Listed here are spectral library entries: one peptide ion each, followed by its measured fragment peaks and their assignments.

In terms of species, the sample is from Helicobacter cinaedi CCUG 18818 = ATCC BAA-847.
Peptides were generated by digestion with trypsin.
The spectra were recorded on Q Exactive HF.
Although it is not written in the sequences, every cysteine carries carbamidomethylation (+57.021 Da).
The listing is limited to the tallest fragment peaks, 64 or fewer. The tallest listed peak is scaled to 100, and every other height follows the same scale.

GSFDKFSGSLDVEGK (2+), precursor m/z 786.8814
101.071 [11] 110.072 [14]
120.081 [39][immonium F] 129.102 [100][y1-18]
130.086 [17][y1-17] 133.061 [12]
136.076 [8] 147.113 [28][y1]
186.123 [9][y2-18] 199.181 [11]
204.134 [46][y2] 212.103 [12]
215.139 [9] 226.119 [18]
230.114 [9] 231.061 [9]
233.095 [14] 244.129 [16][internal-DK]
248.088 [17] 261.091 [14]
263.103 [11][internal-FD] 274.119 [17][b3-18]
315.166 [25][y3-18] 333.177 [24][y3]
341.147 [8] 373.179 [8]
383.193 [9] 389.148 [18][b4-18]
407.157 [12][b4] 432.246 [24][y4]
472.181 [13] 490.200 [10]
511.286 [12] 529.298 [44]
535.252 [9][b5] 547.271 [11][y5]
583.805 [7][y11^2] 644.299 [10]
648.381 [8] 654.299 [7]
657.392 [23] 660.350 [8][y6]
664.309 [18][b6-18] 682.320 [25][b6]
745.343 [11] 769.356 [11][b7]
770.488 [19] 777.878 [9][p-18^2]
804.414 [19][y8] 824.449 [8]
882.408 [7] 883.559 [11]
891.440 [46][y9] 970.595 [46]
995.488 [8] 1038.510 [47][y10]
1083.673 [14] 1110.538 [8]
1141.516 [19][b11] 1166.598 [11][y11]
1184.729 [14] 1193.579 [9]
1211.580 [7] 1281.625 [11][y12]
Conf.: near certain

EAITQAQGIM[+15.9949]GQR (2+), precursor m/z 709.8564
101.071 [12][immonium Q] 110.071 [18]
119.081 [13] 120.081 [16]
129.102 [33] 155.081 [24]
156.077 [15] 157.133 [22][internal-AI-28]
173.091 [36][a2] 175.119 [31][y1]
183.076 [20][b2-18] 185.128 [15][internal-AI]
187.144 [10][internal-IT-28] 201.087 [98][b2]
212.103 [16][internal-TQ-18] 215.139 [26][internal-IT]
230.113 [52][internal-TQ] 248.161 [21]
253.130 [26] 268.165 [14]
276.134 [27] 296.161 [19][b3-18]
301.153 [21][internal-TQA] 304.001 [33]
314.174 [14][b3] 359.193 [13]
360.199 [28][y3] 376.216 [12]
379.196 [31] 397.209 [40][b4-18]
433.186 [12] 443.237 [18][y4-64]
466.183 [9] 493.747 [12]
507.239 [32][y4] 523.285 [24]
525.260 [12][b5-18] 556.317 [10][y5-64]
596.311 [22][b6-18] 613.345 [62][y6-64]
614.336 [13] 620.316 [9][y5]
627.804 [14] 677.339 [80][y6]
691.371 [10] 714.836 [17]
741.397 [53][y7-64] 778.864 [13]
781.391 [10][b8-18] 788.369 [15][y7-17]
805.394 [65][y7] 812.434 [88][y8-64]
841.442 [20] 876.435 [100][y8]
923.489 [15] 940.499 [57][y9-64]
941.486 [13] 987.467 [12][y9-17]
1004.489 [43][y9] 1005.475 [19]
1041.542 [76][y10-64] 1105.533 [54][y10]
1197.582 [13] 1428.668 [13]
Conf.: near certain